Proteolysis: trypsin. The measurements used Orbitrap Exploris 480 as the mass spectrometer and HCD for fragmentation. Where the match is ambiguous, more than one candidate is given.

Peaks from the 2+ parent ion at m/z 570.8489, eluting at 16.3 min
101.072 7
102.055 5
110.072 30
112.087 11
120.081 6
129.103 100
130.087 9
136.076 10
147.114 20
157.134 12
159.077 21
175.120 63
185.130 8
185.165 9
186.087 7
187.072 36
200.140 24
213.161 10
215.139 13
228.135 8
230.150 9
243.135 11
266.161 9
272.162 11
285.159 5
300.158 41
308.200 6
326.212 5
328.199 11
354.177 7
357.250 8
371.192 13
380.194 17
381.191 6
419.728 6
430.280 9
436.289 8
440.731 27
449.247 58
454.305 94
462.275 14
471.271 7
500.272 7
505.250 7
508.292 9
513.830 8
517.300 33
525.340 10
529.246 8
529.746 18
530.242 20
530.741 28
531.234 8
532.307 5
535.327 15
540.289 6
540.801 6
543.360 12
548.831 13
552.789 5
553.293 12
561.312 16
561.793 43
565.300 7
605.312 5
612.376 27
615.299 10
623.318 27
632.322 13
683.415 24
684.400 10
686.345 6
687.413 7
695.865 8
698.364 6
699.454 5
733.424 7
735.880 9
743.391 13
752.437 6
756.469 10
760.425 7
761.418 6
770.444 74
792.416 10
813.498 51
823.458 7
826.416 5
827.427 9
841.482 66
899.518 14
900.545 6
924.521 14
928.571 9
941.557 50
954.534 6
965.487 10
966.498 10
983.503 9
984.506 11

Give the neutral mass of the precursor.
1139.683 Da, obtained as 2 × (m/z − 1.00728).

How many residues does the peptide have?
12 residues in total.

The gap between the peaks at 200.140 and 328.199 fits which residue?
A residue mass of 128.059, that of glutamine (Q), matches the observed gap of 128.059.

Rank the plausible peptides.
1) AKQGGGVLAALR: 99%

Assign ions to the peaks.
101.07 immonium Q, 112.09 immonium R-NH3, 175.12 y1, 200.14 b2, 328.20 b3, 430.28 y4, 535.33 y11++, 543.36 y5, 699.45 y7, 756.47 y8, 813.50 y9, 924.52 y10-NH3, 941.56 y10
Likely also present: DALASASAPPIK (2+), giving 147.11 y1, 187.07 b2, 300.16 b3, 357.25 y3, 371.19 b4, 454.31 y4, 525.34 y5, 612.38 y6, 683.42 y7, 770.44 y8, 841.48 y9